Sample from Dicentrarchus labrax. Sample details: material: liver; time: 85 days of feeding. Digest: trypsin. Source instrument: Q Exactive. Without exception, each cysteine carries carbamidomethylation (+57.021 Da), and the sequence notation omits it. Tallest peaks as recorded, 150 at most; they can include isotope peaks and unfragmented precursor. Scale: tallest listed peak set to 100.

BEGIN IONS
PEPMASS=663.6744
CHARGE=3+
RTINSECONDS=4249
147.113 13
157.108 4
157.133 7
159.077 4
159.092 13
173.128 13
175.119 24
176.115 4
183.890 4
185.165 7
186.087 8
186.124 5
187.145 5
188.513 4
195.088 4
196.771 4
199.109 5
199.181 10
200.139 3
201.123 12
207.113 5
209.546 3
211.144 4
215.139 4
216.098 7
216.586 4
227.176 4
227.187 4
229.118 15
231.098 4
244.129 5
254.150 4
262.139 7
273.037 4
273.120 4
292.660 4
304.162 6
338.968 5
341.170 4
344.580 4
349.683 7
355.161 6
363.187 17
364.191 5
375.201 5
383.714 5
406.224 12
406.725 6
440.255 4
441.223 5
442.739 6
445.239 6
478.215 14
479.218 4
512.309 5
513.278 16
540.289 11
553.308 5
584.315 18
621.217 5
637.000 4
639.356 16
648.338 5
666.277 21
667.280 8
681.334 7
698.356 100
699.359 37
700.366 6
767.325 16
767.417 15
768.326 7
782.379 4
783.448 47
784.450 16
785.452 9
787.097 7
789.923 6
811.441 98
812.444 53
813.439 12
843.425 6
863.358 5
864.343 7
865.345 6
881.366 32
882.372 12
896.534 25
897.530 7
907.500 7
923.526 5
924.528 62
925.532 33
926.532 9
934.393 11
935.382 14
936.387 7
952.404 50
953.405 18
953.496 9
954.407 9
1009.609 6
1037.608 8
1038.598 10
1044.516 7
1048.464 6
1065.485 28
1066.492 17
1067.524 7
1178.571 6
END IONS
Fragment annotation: 147.113: y1, 159.077: TG internal, 186.087: NA internal, 199.181: IL-CO internal, 216.098: NT internal, 227.176: IL internal, 231.098: y4-NH3 2+, 244.129: y2-H2O, 262.139: y2, 273.120: NTG internal, 292.660: b5 2+, 341.170: b6-NH3 2+, 349.683: b6 2+, 363.187: y3, 364.191: y3 13C, 406.224: b7 2+, 406.725: b7 2+ 13C, 478.215: y4, 479.218: y4 13C, 513.278: b4, 584.315: b5, 666.277: y6, 667.280: y6 13C, 681.334: b6-NH3, 698.356: b6, 699.359: b6 13C, 700.366: b6 13C2, 767.325: y7, 768.326: y7 13C, 783.448: a7, 784.450: a7 13C, 785.452: a7 13C2, 811.441: b7, 812.444: b7 13C, 813.439: b7 13C2, 863.358: y8-H2O, 864.343: y8-NH3, 865.345: y8-NH3 13C, 881.366: y8, 882.372: y8 13C, 896.534: a8, 897.530: a8 13C, 907.500: b8-NH3, 924.528: b8, 925.532: b8 13C, 926.532: b8 13C2, 934.393: y9-H2O, 935.382: y9-NH3, 936.387: y9-NH3 13C, 952.404: y9, 953.405: y9 13C, 954.407: y9 13C2, 1009.609: a9, 1037.608: b9, 1048.464: y10-NH3, 1065.485: y10, 1066.492: y10 13C, 1178.571: y11
Candidates: {"RLENANILIANTGMDTDK": "confident"}
Elemental formula: C82H141N25O30S; Error: +0.8 ppm; Matched intensity: 74%; Bonds covered: 13 of 17; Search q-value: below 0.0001; From protein: T-complex protein 1 subunit beta (cct2, A0A8C4HNT2); Position in protein: 232-249; Species: Dicentrarchus labrax; Order taken from the database: R1-N4, G13-M14